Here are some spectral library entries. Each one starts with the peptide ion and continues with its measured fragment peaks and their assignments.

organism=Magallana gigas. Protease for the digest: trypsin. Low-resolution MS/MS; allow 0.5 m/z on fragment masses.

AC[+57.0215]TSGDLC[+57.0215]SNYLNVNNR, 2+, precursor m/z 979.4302
386.24 7 y3-17
403.21 34 y3
404.15 9 y3 iso1
502.20 30 y4
503.27 7 y4 iso1
574.16 7 b6-18
592.27 6 b6
596.21 9
599.28 15 y5-17
616.29 100 y5
617.32 36 y5 iso1
618.32 6
669.23 5
687.21 11 b7-18
705.29 11 b7
706.24 5 b7 iso1
729.38 51 y6
730.47 17 y6 iso1
741.52 7 y12(2+)
756.27 8
776.44 8
794.37 6
802.51 19
822.66 5
846.73 8
855.14 14
855.93 6
864.04 33 y15(2+)
865.11 20
875.44 6 y7-17
892.40 37 y7
893.37 16 y7 iso1
900.07 6
903.97 7
908.46 16
914.52 8
915.62 11
916.44 8
918.33 9
925.04 18
925.97 7
927.09 15
943.75 13 y16(2+)
944.73 5
948.63 11
952.10 10
953.17 9
954.18 10
958.39 6
961.65 44
962.53 73
963.60 11
970.65 28 p-18(2+)
1006.40 15 y8
1007.50 9 y8 iso1
1066.34 7 b10
1076.45 5 y9-17
1093.44 42 y9
1094.47 26 y9 iso1
1095.52 8
1107.86 6
1194.46 5
1211.39 5 b11-18
1212.47 16 b11-17
1213.46 8 b11-17 iso1
1218.48 8
1219.56 7
1229.38 14 b11
1230.34 8 b11 iso1
1233.49 5
1236.54 9
1253.48 41 y10
1254.47 35 y10 iso1
1255.43 6
1307.50 8
1314.59 5
1324.41 9 b12-18
1325.52 16 b12-17
1326.47 8 b12-17 iso1
1342.48 29 b12
1343.50 15 b12 iso1
1366.58 20 y11
1367.50 16 y11 iso1
1437.67 5
1445.59 12
1446.51 6
1456.55 12 b13
1457.47 10 b13 iso1
1458.48 6
1538.65 24 y13
1539.66 18 y13 iso1
1540.71 8
1555.57 37 b14
1556.53 24 b14 iso1
1557.53 10
1602.70 5
1625.81 9 y14
1626.75 6 y14 iso1
1669.79 7
1727.70 6
Chance of being right: 99%

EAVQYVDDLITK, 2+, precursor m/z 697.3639
272.23 5 a3
371.16 8
372.25 5
385.35 7
456.03 7
466.38 5
484.33 19
517.26 16
518.28 4
535.24 8
538.92 5
547.90 7
566.45 10
573.27 12 b5-18
585.50 5
589.48 6 y5
590.33 7
597.39 51 y10(2+)
638.43 7
639.58 6
640.68 5
644.39 5
648.20 14
649.36 6
656.62 5
658.11 19
659.01 8
660.37 5
662.34 25
665.41 8
666.30 34
667.32 16
669.61 8
670.60 30
671.36 8
672.42 5
673.41 5
675.23 7
676.35 9
677.44 5
678.59 9
679.51 19
680.54 9
681.48 8
683.40 5
684.63 10
685.54 12
686.43 6
687.66 22
688.53 19
704.42 11 y6
722.44 5
727.42 100
728.41 36
729.49 6
730.62 7
773.32 5
774.31 6
777.44 5
779.35 5
788.18 15
789.15 9
803.47 23 y7
804.41 5 y7 iso1
811.42 5
812.44 9
813.55 6
814.62 6
817.37 4
820.79 6
822.70 15
823.67 10
824.58 5
828.04 6
842.62 5
844.55 5
847.01 9
852.22 19
853.14 20
854.07 7
856.11 4
858.40 19
859.44 10
860.90 12
868.42 5
880.52 6
888.54 6
903.15 5
906.59 5
908.82 11
910.25 83
911.28 12
917.53 31
924.38 4
943.60 5
966.40 31 y8
967.51 7 y8 iso1
1021.45 9
1023.46 10
1094.50 8 y9
Chance of being right: 99%

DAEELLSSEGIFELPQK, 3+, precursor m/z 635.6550
261.17 11
277.26 6
372.30 36 y3
374.30 7
381.39 26 y6(2+)
423.35 7 b8(2+)
425.31 8
445.22 7 b4
446.29 7
472.36 9
474.16 9
483.32 34
484.32 15
485.30 39 y4
486.21 8 y4 iso1
490.32 6
513.20 6
516.14 10 b10(2+)
521.46 7
522.27 8
523.22 6
536.26 13
537.18 7
538.33 8
547.31 9
548.15 14
554.50 6
558.30 24 b5
559.31 9 b5 iso1
562.44 6
563.60 8
572.66 17
573.31 9
574.40 17 y10(2+)
575.39 6
578.57 8
582.44 6
591.25 10
597.42 7 y5-17
599.44 8
600.23 8
604.59 6
605.32 6
607.38 9
608.42 7
609.39 13
611.57 7
612.57 10
613.81 22
614.44 42 y5
615.34 9 y5 iso1
617.53 79 y11(2+)
618.34 56
619.37 16
620.49 7
621.44 11
622.43 6
623.67 22
626.11 34
627.02 22
646.53 6 b12(2+)
653.36 7 b6-18
663.33 6
671.34 54 b6
672.33 14 b6 iso1
674.49 21 y12(2+)
690.21 14
691.02 7
711.00 19 b13(2+)
712.51 7
730.78 7
731.41 7
744.44 7 y6-17
750.38 14
758.44 18 b7
759.44 7 b7 iso1
761.45 100 y6
762.43 26 y6 iso1
767.59 22 b14(2+)
768.41 7
786.24 24
787.26 14
795.60 17 y14(2+)
820.61 19
821.52 12
844.60 6
845.59 13
859.12 8
860.13 27 y15(2+)
863.38 13
874.55 6 y7
880.17 11 b16(2+)
881.92 10
931.56 8 y8
958.42 6
1031.41 27 b10
1032.39 12 b10 iso1
1144.43 16 b11
1145.50 8 b11 iso1
1420.64 6 b13
Chance of being right: 99%

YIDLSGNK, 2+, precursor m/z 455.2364
136.09 4
172.09 2
173.19 2
201.24 3
217.19 6
245.22 3
249.25 45 a2
250.23 5
259.20 2
276.36 1
277.25 23 b2
278.24 3
283.27 1
318.33 2 y3
333.02 1
347.38 2
354.94 57
355.95 2
388.29 6 y4-17
392.30 6 b3
393.31 2 b3 iso1
405.37 7 y4
406.50 2 y4 iso1
411.38 1
416.29 2
420.18 2
422.93 1
424.09 2
427.27 1
429.09 2
431.57 3
432.51 2
435.03 2
436.41 3
437.49 6
438.33 2
441.52 1
442.85 4
443.61 2
444.43 1
446.00 45 p-18(2+)
446.89 13
448.40 9
449.26 2
466.10 1
477.31 2
504.30 12
505.26 3
506.37 1
515.62 1
516.38 2
518.36 6 y5
519.48 1 y5 iso1
521.30 1
529.96 3
531.00 2
535.51 2
537.39 2
545.51 2
559.36 2
562.12 1
565.49 3
568.49 2
569.45 1
571.60 2
574.13 2
575.12 1
576.53 2
580.09 5
580.99 7
582.04 2
590.52 3
592.33 2 b5
595.02 2
602.36 1
615.41 1
616.44 1
626.06 3
629.55 1
631.21 5
632.35 19 b6-17
633.38 100 y6
634.35 19 y6 iso1
635.12 2
636.65 1
646.45 2
647.49 1
664.38 3
666.37 19
692.48 1
707.60 1
708.43 7
709.41 3
746.47 3
747.53 1
764.39 1
779.49 4
Chance of being right: 98%